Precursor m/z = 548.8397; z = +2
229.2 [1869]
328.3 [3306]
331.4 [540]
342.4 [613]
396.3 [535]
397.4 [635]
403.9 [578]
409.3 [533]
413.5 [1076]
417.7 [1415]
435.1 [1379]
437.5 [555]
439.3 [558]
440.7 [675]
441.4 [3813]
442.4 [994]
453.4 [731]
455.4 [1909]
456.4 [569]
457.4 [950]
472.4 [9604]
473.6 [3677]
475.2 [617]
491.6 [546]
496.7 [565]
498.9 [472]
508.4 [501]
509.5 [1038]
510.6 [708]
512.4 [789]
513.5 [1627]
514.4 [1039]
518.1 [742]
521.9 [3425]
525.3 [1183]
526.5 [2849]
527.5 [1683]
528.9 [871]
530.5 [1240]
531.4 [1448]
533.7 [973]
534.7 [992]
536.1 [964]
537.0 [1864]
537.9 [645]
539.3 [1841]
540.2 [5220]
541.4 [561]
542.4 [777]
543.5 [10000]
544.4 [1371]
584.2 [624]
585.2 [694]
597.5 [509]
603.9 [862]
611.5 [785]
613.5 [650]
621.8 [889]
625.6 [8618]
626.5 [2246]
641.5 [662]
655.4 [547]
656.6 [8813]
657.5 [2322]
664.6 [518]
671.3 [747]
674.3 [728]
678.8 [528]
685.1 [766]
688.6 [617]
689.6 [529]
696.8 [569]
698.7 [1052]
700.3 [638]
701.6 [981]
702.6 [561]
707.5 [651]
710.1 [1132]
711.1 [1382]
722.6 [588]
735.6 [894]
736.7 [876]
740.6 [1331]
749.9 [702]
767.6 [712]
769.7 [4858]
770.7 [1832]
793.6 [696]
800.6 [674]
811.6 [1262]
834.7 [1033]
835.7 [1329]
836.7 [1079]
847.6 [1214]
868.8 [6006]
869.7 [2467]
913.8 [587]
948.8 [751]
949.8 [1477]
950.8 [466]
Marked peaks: y5 543.5, y4 472.4, y6 656.6, b6 625.6, y8 868.8, parent-H2O²⁺ 540.2, y7 769.7, b4 441.4, y4+i 473.6, b3 328.3, y5-NH3 or a5 526.5, y8+i 869.7, y6+i 657.5, b6+i 626.5, y4-NH3 455.4, b2 229.2, y7+i 770.7, y8²⁺ 435.1, y5+i 544.4, b8 835.7, a4 413.5, b4+i 442.4, b7 722.6, y4-NH3+i 456.4, a6 597.5
Candidates, best first: {"VEVLLAPLSR": "secure, 99%"}
Modifications: none
Elemental formula: C50H89N13O14
Monoisotopic mass: 1095.6652 Da
Precursor error: -0.3 ppm

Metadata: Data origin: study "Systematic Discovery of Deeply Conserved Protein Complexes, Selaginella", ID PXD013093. Sample organism: Selaginella moellendorffii. Experimental condition: run type: fraction series; material: green tissue; extract: native protein extract, size exclusion chromatography; fraction: SEC fraction 20. Digestion protease: trypsin. Which instrument? Orbitrap Fusion Lumos. Expect fragment mass errors of up to 0.5 m/z.